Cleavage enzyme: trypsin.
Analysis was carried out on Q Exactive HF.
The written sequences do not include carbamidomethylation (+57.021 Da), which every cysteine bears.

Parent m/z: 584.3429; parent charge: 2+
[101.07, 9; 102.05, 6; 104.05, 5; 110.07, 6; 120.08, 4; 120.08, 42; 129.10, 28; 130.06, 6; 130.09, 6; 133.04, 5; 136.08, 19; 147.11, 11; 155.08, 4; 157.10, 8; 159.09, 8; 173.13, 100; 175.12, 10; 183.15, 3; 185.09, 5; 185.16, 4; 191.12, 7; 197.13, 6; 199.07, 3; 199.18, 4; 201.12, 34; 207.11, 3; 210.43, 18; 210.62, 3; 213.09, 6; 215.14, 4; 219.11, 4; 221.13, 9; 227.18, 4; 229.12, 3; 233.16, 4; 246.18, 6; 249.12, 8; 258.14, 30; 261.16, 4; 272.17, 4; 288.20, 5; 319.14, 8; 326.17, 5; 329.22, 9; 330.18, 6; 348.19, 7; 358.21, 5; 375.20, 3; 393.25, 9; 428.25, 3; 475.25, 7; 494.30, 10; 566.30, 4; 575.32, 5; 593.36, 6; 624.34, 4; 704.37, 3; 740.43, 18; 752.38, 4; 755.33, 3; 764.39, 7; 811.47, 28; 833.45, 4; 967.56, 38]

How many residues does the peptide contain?
11 amino acid residues.

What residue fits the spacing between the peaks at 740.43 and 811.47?
Here the gap is 71.04, a match for alanine (A) with its residue mass of 71.04.

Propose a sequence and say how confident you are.
1. SLGVAFVTFVK | secure

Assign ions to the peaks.
120.08 immonium F | 129.10 y1-H2O | 130.09 y1-NH3 | 147.11 y1 | 157.10 internal GV | 173.13 a2 | 191.12 internal AF-CO | 201.12 b2 | 219.11 internal AF | 221.13 internal TF-CO | 246.18 y2 | 249.12 internal TF | 258.14 b3 | 330.18 internal FVT-H2O | 348.19 internal FVT | 375.20 internal GVAF | 393.25 y3 | 428.25 b5 | 494.30 y4 | 575.32 b6 | 593.36 y5 | 740.43 y6 | 811.47 y7 | 967.56 y9

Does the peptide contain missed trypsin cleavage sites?
None present.

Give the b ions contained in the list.
b2, b3, b5 and b6.

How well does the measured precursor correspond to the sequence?
Using the theoretical m/z of 584.3422, one obtains an error of +1.1 ppm.

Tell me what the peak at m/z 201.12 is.
That peak, m/z 201.12, is b2: the first 2 residues (SL), charge 1+.